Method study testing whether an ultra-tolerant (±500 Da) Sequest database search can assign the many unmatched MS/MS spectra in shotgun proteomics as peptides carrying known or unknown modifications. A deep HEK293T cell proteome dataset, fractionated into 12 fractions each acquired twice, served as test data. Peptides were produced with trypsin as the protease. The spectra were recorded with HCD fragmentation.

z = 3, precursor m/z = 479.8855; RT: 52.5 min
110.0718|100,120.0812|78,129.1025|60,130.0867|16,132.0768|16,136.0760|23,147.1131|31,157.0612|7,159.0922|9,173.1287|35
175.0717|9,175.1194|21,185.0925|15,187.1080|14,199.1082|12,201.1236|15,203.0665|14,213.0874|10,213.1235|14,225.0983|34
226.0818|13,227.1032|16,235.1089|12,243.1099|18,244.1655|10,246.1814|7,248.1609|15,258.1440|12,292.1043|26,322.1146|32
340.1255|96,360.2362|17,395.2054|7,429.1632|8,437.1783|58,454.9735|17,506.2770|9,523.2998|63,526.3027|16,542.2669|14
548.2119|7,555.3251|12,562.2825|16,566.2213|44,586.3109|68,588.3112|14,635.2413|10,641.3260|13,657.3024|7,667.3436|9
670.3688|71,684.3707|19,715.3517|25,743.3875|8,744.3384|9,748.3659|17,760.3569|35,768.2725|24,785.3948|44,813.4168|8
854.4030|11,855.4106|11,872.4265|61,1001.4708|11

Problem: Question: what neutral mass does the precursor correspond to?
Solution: 1436.635 Da, i.e. (m/z − 1.00728) × 3.

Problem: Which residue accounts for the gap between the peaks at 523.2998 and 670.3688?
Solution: Observed difference: 147.0690. Matching residue: phenylalanine (F). Residue mass: 147.0684.

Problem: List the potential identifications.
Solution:
1) HSDPESDFYRGK, very high

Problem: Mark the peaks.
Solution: [(110.0718, "imm(H)"), (340.1255, "b(3)"), (120.0812, "imm(F)"), (670.3688, "y(5)"), (523.2998, "y(4)"), (872.4265, "y(7)"), (129.1025, "y(1)-H2O"), (437.1783, "b(4)"), (785.3948, "y(6)"), (566.2213, "b(5)"), (225.0983, "b(2)"), (322.1146, "b(3)-H2O"), (147.1131, "y(1)"), (136.0760, "imm(Y)"), (360.2362, "y(3)"), (130.0867, "y(1)-NH3"), (227.1032, "PE internal"), (185.0925, "DP-CO internal"), (203.0665, "SD internal"), (187.1080, "y(2)-NH3"), (199.1082, "PE-CO internal"), (1001.4708, "y(8)"), (635.2413, "b(6)-H2O"), (213.0874, "DP internal"), (506.2770, "y(4)-NH3"), (175.0717, "SD-CO internal"), (429.1632, "SDPE internal"), (548.2119, "b(5)-H2O")]

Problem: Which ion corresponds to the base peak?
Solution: m/z 110.0718 is assigned as imm(H), that is, the immonium ion of histidine.